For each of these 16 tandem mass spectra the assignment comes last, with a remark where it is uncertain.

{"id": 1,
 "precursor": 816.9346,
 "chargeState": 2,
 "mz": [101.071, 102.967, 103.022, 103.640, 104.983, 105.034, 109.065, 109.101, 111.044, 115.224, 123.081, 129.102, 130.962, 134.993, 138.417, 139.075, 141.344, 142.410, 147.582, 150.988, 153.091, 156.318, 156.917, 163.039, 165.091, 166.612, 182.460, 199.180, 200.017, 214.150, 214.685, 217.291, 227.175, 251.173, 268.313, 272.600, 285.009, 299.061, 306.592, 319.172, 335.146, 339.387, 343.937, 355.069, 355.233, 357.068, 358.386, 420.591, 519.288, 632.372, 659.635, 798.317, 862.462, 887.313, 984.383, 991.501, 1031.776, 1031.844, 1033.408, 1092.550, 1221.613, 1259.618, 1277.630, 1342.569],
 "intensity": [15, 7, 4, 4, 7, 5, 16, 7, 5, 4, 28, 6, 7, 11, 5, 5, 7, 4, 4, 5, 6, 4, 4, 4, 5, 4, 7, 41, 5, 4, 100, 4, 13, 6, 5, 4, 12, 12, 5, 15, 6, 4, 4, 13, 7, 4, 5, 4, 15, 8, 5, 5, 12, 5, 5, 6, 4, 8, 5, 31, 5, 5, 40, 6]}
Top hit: LIQGQTETEITVGSR with an M+1 precursor
How sure: confident
Other contenders: none found
Modifications: none
Share of listed intensity explained: 33%
Bonds covered: 8 of 14
Protein's organism: Synechocystis sp.
Ions assigned: 319.172 -> y3, 519.288 -> y5, 632.372 -> y6, 862.462 -> y8, 991.501 -> y9, 1092.550 -> y10, 1277.630 -> y12, 227.175 -> b2, 355.233 -> b3, 1259.618 -> y12-H2O, 199.180 -> a2, 101.071 -> imm Q

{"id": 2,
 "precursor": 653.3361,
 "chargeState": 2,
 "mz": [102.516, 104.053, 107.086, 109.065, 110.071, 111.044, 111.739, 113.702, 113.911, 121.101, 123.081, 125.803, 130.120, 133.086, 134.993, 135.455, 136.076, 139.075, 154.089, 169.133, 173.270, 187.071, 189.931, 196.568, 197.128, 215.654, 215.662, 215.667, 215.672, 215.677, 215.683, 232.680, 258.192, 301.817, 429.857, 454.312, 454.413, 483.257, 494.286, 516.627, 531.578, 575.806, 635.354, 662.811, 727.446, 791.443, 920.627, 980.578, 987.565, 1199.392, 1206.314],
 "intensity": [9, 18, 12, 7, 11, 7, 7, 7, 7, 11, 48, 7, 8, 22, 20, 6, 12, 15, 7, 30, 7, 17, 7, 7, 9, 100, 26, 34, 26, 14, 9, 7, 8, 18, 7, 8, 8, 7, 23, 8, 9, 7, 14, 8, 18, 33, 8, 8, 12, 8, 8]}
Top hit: EGMPVGVM[Oxidation]VTLR with an M+1 precursor
How sure: tentative
Other contenders: none found
Ions assigned: 635.354 -> y5, 791.443 -> y7, 987.565 -> y9, 494.286 -> y9²⁺, 187.071 -> b2, 727.446 -> y7-CH4SO, 104.053 -> imm M

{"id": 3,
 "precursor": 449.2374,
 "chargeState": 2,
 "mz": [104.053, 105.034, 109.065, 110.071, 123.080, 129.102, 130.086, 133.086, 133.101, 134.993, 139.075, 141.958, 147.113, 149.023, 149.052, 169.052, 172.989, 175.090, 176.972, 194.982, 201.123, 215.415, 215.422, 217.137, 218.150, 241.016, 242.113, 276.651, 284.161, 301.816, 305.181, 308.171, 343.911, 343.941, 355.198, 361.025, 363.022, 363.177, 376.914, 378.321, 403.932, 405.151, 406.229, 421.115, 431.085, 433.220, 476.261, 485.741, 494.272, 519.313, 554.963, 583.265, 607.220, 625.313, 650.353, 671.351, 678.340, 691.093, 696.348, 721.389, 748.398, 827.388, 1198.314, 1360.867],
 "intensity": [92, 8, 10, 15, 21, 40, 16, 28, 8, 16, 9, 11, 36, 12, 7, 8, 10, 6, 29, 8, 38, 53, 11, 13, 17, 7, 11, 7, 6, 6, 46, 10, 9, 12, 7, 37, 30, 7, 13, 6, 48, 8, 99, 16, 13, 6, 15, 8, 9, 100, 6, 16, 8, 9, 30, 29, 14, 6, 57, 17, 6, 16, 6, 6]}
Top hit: no reliable match

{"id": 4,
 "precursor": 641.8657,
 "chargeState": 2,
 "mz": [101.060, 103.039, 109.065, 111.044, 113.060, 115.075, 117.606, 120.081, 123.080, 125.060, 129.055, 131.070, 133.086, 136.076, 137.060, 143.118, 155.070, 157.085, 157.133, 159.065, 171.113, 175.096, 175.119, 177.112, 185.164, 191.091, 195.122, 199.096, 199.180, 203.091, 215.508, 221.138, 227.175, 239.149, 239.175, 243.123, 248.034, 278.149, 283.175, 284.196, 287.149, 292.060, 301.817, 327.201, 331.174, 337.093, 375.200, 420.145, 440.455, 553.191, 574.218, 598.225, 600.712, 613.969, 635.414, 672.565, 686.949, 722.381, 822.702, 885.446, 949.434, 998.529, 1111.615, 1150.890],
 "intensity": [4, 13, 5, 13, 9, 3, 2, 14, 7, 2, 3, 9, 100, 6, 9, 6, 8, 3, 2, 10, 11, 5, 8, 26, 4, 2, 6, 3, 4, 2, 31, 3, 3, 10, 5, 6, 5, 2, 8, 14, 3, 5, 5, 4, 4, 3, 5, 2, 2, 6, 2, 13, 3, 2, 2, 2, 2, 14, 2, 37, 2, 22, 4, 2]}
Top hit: VAIIYSAEFLR with an M+1 precursor
How sure: confident
Other contenders: none found
Modifications: none
Share of listed intensity explained: 25%
Bonds covered: 5 of 10
Protein's organism: Synechocystis sp.
Ions assigned: 175.119 -> y1, 722.381 -> y6, 885.446 -> y7, 998.529 -> y8, 1111.615 -> y9, 171.113 -> b2, 284.196 -> b3, 143.118 -> a2, 120.081 -> imm F, 136.076 -> imm Y

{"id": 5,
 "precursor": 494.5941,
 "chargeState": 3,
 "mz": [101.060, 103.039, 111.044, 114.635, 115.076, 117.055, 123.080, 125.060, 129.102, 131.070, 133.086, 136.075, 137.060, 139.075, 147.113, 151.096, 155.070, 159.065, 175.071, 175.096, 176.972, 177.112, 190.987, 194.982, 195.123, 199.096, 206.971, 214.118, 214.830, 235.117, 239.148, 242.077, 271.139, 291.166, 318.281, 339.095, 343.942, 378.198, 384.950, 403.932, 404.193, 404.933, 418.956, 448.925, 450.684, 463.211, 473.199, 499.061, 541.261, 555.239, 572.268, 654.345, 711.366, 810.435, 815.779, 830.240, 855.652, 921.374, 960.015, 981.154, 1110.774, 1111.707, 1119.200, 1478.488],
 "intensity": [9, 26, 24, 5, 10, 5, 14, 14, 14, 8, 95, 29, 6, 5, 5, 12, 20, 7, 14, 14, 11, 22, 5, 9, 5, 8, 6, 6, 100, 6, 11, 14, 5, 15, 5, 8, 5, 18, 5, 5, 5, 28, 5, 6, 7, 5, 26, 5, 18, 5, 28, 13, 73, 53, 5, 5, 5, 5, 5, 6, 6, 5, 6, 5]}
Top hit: DSGVNVVVGLYSGSK with an M+1 precursor
How sure: confident
Other contenders: none found
Modifications: none
Share of listed intensity explained: 35%
Bonds covered: 9 of 14
Protein's organism: Synechocystis sp.
Ions assigned: 147.113 -> y1, 291.166 -> y3, 378.198 -> y4, 541.261 -> y5, 654.345 -> y6, 711.366 -> y7, 810.435 -> y8, 473.199 -> b5, 572.268 -> b6, 129.102 -> y1-H2O, 242.077 -> b3-H2O, 555.239 -> b6-NH3, 175.071 -> a2, 271.139 -> internal-GVN, 136.075 -> imm Y

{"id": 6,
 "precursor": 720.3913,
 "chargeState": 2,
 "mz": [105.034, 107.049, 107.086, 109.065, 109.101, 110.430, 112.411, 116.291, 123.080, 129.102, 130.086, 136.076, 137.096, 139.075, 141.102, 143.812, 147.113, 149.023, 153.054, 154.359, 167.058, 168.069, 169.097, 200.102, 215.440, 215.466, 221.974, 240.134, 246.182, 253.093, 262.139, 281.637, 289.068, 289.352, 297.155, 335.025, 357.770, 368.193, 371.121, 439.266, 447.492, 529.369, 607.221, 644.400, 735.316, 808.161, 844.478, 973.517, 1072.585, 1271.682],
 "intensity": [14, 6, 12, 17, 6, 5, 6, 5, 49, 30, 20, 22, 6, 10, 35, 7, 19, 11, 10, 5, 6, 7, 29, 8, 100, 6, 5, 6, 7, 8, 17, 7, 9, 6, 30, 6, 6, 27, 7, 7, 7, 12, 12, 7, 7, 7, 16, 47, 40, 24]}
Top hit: APAQVEEADVAIVK
How sure: confident
Other contenders: none found
Modifications: none
Share of listed intensity explained: 45%
Bonds covered: 9 of 13
Protein's organism: Synechocystis sp.
Cleavage: one end was not made by the enzyme
Ions assigned: 147.113 -> y1, 246.182 -> y2, 529.369 -> y5, 644.400 -> y6, 844.478 -> y8, 973.517 -> y9, 1072.585 -> y10, 1271.682 -> y12, 169.097 -> b2, 240.134 -> b3, 368.193 -> b4, 129.102 -> y1-H2O, 130.086 -> y1-NH3, 141.102 -> a2, 297.155 -> internal-PAQ

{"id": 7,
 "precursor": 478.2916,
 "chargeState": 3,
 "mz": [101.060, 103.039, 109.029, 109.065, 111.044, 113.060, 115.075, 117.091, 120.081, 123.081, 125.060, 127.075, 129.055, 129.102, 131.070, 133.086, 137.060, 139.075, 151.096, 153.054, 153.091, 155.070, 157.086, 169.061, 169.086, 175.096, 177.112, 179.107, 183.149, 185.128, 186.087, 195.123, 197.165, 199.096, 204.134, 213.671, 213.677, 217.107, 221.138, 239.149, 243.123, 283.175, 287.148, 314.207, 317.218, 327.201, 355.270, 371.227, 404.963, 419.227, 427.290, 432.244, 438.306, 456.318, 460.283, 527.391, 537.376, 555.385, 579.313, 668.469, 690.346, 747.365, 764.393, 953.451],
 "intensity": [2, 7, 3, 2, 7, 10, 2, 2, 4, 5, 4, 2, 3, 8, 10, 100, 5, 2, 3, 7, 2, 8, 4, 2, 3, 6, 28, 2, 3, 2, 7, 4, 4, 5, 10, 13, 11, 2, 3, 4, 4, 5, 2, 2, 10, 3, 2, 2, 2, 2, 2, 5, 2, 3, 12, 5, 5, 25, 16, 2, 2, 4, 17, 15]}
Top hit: KIITVLGQFDLGK with an M+1 precursor
How sure: confident
Other contenders: none found
Modifications: none
Share of listed intensity explained: 27%
Bonds covered: 8 of 12
Protein's organism: Synechocystis sp.
Ions assigned: 204.134 -> y2, 317.218 -> y3, 432.244 -> y4, 579.313 -> y5, 764.393 -> y7, 355.270 -> b3, 456.318 -> b4, 555.385 -> b5, 668.469 -> b6, 129.102 -> y1-H2O, 690.346 -> y6-NH3, 747.365 -> y7-NH3, 438.306 -> b4-H2O, 537.376 -> b5-H2O, 527.391 -> a5, 314.207 -> internal-ITV, 371.227 -> internal-TVLG, 427.290 -> internal-IITV, 120.081 -> imm F

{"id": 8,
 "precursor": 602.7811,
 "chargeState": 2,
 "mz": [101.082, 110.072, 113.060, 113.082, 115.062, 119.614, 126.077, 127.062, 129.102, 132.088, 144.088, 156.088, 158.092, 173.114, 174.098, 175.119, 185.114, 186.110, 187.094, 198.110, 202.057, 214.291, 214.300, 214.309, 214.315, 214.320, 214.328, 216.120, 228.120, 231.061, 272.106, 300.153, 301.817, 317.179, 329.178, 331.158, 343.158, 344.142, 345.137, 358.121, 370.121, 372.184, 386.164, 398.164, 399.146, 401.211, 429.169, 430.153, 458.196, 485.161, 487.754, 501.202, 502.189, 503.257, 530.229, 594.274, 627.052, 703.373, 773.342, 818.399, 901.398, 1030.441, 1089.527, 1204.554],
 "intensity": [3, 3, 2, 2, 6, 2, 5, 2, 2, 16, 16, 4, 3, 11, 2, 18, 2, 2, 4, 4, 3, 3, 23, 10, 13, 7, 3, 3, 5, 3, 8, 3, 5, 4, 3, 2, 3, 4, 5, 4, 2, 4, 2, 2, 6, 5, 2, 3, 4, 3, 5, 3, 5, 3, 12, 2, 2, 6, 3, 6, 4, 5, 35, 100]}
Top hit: DDRDVTAQER
How sure: confident
Other contenders: none found
Modifications: none
Share of listed intensity explained: 45%
Bonds covered: 8 of 9
Protein's organism: Synechocystis sp.
Cleavage: one end was not made by the enzyme
Ions assigned: 175.119 -> y1, 503.257 -> y4, 703.373 -> y6, 818.399 -> y7, 487.754 -> y8²⁺, 1089.527 -> y9, 231.061 -> b2, 502.189 -> b4, 773.342 -> b7, 901.398 -> b8, 1030.441 -> b9, 158.092 -> y1-NH3, 485.161 -> b4-NH3, 594.274 -> p-NH3²⁺, 1204.554 -> p

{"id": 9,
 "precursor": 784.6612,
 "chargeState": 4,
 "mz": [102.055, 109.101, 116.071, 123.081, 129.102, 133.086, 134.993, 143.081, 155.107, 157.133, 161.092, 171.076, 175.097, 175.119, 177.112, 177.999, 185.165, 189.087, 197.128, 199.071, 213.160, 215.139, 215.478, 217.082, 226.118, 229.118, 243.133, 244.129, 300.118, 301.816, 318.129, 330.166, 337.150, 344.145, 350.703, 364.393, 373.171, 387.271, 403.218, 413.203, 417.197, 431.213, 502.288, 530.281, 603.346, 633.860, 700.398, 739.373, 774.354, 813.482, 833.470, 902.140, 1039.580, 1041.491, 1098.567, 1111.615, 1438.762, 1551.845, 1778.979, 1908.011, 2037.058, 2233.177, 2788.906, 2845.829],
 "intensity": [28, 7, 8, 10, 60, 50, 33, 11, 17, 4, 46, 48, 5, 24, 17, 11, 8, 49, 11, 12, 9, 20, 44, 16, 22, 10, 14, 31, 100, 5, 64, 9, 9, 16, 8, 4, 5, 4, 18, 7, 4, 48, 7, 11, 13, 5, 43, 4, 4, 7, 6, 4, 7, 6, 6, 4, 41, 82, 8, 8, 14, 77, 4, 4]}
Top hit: TSEIVEDKPVEENLIGDRAPELPSEVLR with an M+1 precursor
How sure: confident
Other contenders: none found
Modifications: none
Share of listed intensity explained: 73%
Bonds covered: 18 of 27
Protein's organism: Synechocystis sp.
Ions assigned: 175.119 -> y1, 387.271 -> y3, 603.346 -> y5, 700.398 -> y6, 350.703 -> y6²⁺, 813.482 -> y7, 1039.580 -> y9, 633.860 -> y11²⁺, 1438.762 -> y13, 1551.845 -> y14, 1778.979 -> y16, 1908.011 -> y17, 2037.058 -> y18, 2233.177 -> y20, 902.140 -> y24³⁺, 189.087 -> b2, 318.129 -> b3, 431.213 -> b4, 530.281 -> b5, 774.354 -> b7, 1098.567 -> b10, 171.076 -> b2-H2O, 300.118 -> b3-H2O, 413.203 -> b4-H2O, 161.092 -> a2, 403.218 -> a4, 502.288 -> a5, 185.165 -> internal-IV-CO, 197.128 -> internal-PV, 199.071 -> internal-SE-H2O, 213.160 -> internal-IV, 215.139 -> internal-EI-CO, 217.082 -> internal-SE, 229.118 -> internal-VE, 243.133 -> internal-EI, 244.129 -> internal-DK, 330.166 -> internal-SEI, 344.145 -> internal-VED, 373.171 -> internal-EDK, 102.055 -> imm E

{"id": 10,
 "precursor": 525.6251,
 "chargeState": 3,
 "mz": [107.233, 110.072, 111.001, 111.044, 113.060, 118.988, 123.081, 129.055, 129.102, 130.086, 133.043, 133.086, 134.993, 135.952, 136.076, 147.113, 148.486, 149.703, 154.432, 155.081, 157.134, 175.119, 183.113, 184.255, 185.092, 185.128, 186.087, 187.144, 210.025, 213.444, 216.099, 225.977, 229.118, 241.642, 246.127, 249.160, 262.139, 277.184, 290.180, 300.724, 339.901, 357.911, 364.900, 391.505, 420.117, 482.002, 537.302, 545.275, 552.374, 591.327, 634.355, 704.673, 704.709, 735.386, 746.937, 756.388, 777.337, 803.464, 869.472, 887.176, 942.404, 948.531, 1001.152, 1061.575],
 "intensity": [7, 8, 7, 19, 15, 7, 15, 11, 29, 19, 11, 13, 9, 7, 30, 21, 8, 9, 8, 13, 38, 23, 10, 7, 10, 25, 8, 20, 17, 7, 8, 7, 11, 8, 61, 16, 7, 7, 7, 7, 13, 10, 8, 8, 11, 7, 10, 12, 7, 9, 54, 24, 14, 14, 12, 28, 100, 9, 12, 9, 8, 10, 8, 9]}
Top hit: KIEVNGDLAPGVYAK with an M+1 precursor
How sure: fairly confident
Other contenders: none found
Modifications: none
Share of listed intensity explained: 21%
Bonds covered: 5 of 14
Protein's organism: Synechocystis sp.
Ions assigned: 147.113 -> y1, 537.302 -> y5, 634.355 -> y6, 756.388 -> b7, 869.472 -> b8, 129.102 -> y1-H2O, 130.086 -> y1-NH3, 136.076 -> imm Y

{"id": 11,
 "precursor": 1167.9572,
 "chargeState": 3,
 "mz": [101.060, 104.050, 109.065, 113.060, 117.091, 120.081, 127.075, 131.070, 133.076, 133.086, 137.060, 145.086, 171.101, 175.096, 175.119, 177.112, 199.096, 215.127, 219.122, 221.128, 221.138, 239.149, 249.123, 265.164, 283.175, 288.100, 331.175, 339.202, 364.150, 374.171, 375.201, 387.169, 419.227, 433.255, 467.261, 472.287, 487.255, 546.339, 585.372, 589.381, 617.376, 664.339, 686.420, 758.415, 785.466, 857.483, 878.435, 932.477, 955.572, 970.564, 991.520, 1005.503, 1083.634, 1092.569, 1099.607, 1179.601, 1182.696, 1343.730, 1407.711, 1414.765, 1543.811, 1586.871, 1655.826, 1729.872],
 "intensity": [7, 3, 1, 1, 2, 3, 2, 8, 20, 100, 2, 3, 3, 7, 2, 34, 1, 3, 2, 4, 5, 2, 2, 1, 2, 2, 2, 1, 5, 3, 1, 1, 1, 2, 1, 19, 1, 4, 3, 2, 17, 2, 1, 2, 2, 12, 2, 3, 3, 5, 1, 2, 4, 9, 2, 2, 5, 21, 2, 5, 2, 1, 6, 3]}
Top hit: RYILAPAGLQVGM[Oxidation]TVIAGEEAPFEIGNTLPLSR with an M+2 precursor
How sure: confident
Other contenders: none found
Modifications: oxidation on M13
Share of listed intensity explained: 34%
Bonds covered: 19 of 32
Protein's organism: Synechocystis sp.
Ions assigned: 175.119 -> y1, 472.287 -> y4, 585.372 -> y5, 686.420 -> y6, 857.483 -> y8, 970.564 -> y9, 1099.607 -> y10, 1343.730 -> y12, 1414.765 -> y13, 1543.811 -> y14, 1729.872 -> y16, 433.255 -> b3, 546.339 -> b4, 617.376 -> b5, 785.466 -> b7, 955.572 -> b9, 1083.634 -> b10, 1182.696 -> b11, 1586.871 -> b15, 1655.826 -> y15-NH3, 589.381 -> a5, 339.202 -> internal-PAGL, 374.171 -> internal-PFE, 467.261 -> internal-PAGLQ, 487.255 -> internal-PFEI, 120.081 -> imm F

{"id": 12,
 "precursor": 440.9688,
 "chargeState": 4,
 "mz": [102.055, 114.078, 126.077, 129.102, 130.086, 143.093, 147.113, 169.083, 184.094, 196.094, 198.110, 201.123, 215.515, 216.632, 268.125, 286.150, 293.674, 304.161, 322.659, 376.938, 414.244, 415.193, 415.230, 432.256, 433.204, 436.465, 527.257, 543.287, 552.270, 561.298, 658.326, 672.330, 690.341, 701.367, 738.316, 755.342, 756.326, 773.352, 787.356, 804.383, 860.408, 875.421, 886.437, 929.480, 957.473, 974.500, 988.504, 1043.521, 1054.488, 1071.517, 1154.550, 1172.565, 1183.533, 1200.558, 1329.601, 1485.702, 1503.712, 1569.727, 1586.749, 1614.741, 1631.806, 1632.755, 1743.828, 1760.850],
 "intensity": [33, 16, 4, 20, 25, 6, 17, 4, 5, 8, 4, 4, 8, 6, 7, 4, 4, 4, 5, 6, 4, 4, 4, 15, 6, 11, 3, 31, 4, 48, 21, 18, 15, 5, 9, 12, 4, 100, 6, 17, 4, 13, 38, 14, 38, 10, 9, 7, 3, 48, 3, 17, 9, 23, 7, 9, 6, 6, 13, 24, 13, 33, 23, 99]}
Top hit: LTIEEELNEEQ[Deamidated]ERK
How sure: leaning
Other contenders: LTIEEELENEQ[Deamidated]ERK (doubtful)
Ions assigned (top candidate): 147.113 -> y1, 432.256 -> y3, 216.632 -> y3²⁺, 561.298 -> y4, 690.341 -> y5, 1071.517 -> b9, 1200.558 -> b10, 1329.601 -> b11, 1614.741 -> b13, 129.102 -> y1-H2O, 130.086 -> y1-NH3, 414.244 -> y3-H2O, 415.230 -> y3-NH3, 543.287 -> y4-H2O, 672.330 -> y5-H2O, 1054.488 -> b9-NH3, 1183.533 -> b10-NH3, 1043.521 -> a9, 1172.565 -> a10, 1586.749 -> a13, 436.465 -> p-H2O⁴⁺, 1760.850 -> p, 415.193 -> internal-Q[Deamidated]ER, 102.055 -> imm E

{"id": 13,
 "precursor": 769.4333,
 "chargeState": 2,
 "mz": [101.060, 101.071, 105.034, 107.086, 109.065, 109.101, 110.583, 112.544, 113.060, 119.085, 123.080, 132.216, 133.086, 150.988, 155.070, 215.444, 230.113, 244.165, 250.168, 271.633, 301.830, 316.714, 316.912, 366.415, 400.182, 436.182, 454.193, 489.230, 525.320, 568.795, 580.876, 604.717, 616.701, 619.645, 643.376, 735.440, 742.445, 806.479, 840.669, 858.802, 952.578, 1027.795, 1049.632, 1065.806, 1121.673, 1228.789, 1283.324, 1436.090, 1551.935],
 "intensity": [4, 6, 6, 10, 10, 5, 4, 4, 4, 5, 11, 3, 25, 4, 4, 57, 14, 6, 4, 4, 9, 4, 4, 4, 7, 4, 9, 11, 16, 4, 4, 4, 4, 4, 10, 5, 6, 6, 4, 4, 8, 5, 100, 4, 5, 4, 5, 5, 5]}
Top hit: STTQAPPLVSLQAPK
How sure: leaning
Other contenders: none found
Ions assigned: 244.165 -> y2, 643.376 -> y6, 742.445 -> y7, 952.578 -> y9, 1049.632 -> y10, 525.320 -> y10²⁺, 489.230 -> b5, 400.182 -> b4-H2O, 101.071 -> imm Q

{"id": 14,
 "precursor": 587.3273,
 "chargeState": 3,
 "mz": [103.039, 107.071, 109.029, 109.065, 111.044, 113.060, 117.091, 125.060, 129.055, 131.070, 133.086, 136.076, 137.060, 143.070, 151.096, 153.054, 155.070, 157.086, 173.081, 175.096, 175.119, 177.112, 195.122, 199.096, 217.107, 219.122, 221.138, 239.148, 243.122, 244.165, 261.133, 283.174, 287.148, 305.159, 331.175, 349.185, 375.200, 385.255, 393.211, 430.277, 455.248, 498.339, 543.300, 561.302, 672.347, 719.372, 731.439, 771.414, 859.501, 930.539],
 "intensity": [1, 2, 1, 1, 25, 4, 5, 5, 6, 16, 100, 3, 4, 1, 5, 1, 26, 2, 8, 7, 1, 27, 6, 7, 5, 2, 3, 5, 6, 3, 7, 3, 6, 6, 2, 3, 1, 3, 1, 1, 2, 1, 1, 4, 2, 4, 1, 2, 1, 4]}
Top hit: SRWELVQESTLALAR with an M+1 precursor
How sure: tentative
Other contenders: none found
Ions assigned: 175.119 -> y1, 430.277 -> y4, 731.439 -> y7, 672.347 -> b5, 771.414 -> b6

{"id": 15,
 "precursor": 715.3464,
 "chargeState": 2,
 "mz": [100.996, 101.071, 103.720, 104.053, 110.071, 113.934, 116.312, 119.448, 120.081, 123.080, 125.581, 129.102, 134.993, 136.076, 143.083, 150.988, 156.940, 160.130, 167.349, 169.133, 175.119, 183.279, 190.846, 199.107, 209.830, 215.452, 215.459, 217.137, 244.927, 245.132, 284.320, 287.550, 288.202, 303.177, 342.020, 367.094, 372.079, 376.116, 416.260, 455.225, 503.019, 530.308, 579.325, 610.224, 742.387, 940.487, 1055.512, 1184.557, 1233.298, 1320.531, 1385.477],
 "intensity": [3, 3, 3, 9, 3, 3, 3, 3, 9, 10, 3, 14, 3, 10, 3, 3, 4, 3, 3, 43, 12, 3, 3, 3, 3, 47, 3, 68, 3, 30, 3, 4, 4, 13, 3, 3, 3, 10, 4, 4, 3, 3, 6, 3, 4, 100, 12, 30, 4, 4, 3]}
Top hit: IMEDPTYYQLR with an M+1 precursor
How sure: confident
Other contenders: none found
Modifications: none
Share of listed intensity explained: 57%
Bonds covered: 8 of 10
Protein's organism: Synechocystis sp.
Ions assigned: 175.119 -> y1, 288.202 -> y2, 416.260 -> y3, 579.325 -> y4, 742.387 -> y5, 940.487 -> y7, 1055.512 -> y8, 1184.557 -> y9, 245.132 -> b2, 217.137 -> a2, 199.107 -> internal-PT, 376.116 -> internal-MED, 101.071 -> imm Q, 104.053 -> imm M, 136.076 -> imm Y

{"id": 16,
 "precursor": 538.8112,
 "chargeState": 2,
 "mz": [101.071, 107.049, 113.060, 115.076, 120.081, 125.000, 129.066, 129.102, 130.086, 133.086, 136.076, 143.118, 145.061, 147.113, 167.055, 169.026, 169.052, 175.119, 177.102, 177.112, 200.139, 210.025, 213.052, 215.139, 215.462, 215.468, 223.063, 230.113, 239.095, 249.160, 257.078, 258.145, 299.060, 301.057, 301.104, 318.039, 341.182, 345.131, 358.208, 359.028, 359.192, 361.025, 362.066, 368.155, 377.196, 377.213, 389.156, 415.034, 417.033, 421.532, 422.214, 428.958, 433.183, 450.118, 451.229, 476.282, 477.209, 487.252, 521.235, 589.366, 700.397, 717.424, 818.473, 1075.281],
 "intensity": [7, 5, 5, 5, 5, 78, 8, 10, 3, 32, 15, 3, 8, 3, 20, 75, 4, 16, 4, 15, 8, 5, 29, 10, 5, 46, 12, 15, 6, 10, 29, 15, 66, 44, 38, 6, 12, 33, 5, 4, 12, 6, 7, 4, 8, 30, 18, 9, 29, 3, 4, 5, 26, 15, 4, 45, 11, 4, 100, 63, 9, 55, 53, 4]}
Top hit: SGLTQLVTTR with an M+1 precursor
How sure: confident
Other contenders: none found
Modifications: none
Share of listed intensity explained: 26%
Bonds covered: 7 of 9
Protein's organism: Synechocystis sp.
Ions assigned: 175.119 -> y1, 377.213 -> y3, 476.282 -> y4, 589.366 -> y5, 717.424 -> y6, 818.473 -> y7, 145.061 -> b2, 258.145 -> b3, 359.192 -> b4, 487.252 -> b5, 700.397 -> y6-NH3, 341.182 -> b4-H2O, 101.071 -> imm Q

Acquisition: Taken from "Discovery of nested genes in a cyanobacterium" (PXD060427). Organism(s): Synechocystis sp. PCC 6803. The study combined ribosome profiling and deep proteomics to identify nested genes in the cyanobacterium Synechocystis sp. PCC 6803. FLAG-tagged proteins, including nested-gene products and their host-gene products, with sfGFP-FLAG as control, were expressed from a rhamnose-inducible plasmid and subjected to anti-FLAG co-immunoprecipitation in triplicate. The proteins had been digested by trypsin. The instrument was Q Exactive HF. Where isotope peaks gave a fragment's charge, it was converted to its singly charged m/z.